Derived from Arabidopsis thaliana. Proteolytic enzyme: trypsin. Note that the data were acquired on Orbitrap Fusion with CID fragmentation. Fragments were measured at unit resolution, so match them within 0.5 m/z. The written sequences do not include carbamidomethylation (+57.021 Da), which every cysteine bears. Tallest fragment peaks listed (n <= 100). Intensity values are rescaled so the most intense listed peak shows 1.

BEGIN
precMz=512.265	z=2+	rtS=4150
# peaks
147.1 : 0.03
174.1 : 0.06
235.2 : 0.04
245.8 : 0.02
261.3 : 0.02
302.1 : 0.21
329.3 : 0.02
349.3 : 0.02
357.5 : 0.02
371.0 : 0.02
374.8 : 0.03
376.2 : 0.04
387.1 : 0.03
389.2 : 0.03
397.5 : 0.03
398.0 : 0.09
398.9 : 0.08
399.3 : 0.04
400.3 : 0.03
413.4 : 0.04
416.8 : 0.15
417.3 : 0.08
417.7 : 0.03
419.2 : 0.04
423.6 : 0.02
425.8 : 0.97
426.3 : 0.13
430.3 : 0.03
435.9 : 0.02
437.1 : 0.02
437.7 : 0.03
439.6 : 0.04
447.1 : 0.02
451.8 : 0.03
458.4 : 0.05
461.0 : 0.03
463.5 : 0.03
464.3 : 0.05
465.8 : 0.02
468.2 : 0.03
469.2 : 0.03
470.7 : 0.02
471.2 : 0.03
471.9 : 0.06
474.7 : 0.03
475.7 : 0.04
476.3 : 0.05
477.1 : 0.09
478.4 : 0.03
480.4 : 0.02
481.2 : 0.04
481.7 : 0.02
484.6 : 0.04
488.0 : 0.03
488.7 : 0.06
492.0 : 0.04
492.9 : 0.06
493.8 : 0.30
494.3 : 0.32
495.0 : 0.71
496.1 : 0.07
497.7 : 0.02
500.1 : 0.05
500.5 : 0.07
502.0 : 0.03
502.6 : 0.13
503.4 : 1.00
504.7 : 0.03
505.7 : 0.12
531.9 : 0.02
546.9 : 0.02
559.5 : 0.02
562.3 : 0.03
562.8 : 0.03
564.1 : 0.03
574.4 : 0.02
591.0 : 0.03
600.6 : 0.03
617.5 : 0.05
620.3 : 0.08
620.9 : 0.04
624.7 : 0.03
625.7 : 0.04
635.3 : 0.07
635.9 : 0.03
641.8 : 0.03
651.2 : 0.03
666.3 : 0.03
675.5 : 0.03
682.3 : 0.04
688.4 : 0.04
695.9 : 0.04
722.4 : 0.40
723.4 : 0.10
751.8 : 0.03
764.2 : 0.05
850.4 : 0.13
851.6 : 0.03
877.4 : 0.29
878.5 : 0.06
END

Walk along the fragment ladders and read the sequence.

Neutral mass 1022.515 Da (precursor m/z 512.265, 2+).

y ions: C-terminus first, starting mass water plus a proton (19.018):
y1 147.1: +128.1 = K/Q
y ion 722.4: +575.3 = an open gap
y ion 850.4: +128.0 = K/Q
Gap from the last y ion to MH+: 173.1 = an open gap

Beginning at a proton (1.007), read the b ions from the N-terminus:
b ion 174.1: +173.1 = an open gap
b ion 302.1: +128.0 = K/Q
b ion 389.2: +87.1 = S
b ion 651.2: +262.0 = a mass that would fit D + F, or D + M(+15.99), or M + M, or V + Y
b ion 877.4: +226.2 = a mass that would fit E + P, or L/I + L/I
Gap between the last b ion and the whole peptide (MH+, less water): 128.1 = K/Q

The steps fix [gap 173.1](K/Q)S[gap 262.0][gap 226.2](K/Q), where a mass stands for residues that they leave open.

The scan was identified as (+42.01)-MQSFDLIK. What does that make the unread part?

173.1 Da is (+42.01)-M, whose residues add up to 173.051.
262.0 Da is FD, whose residues add up to 262.095.
226.2 Da is LI, whose residues add up to 226.168.
Whole peptide: calculated 1022.511 Da, measured 1022.515.

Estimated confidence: very high
Peak identities:
y1 147.1
y6 722.4
y7 850.4
y7^2 425.8
b1 174.1
b2 302.1
b3 389.2
b5 651.2
b7 877.4
y4-NH3 471.2
y7-H2O^2 416.8
parent-H2O^2 503.4
y6 iso1 723.4
y7 iso1 851.6
b7 iso1 878.5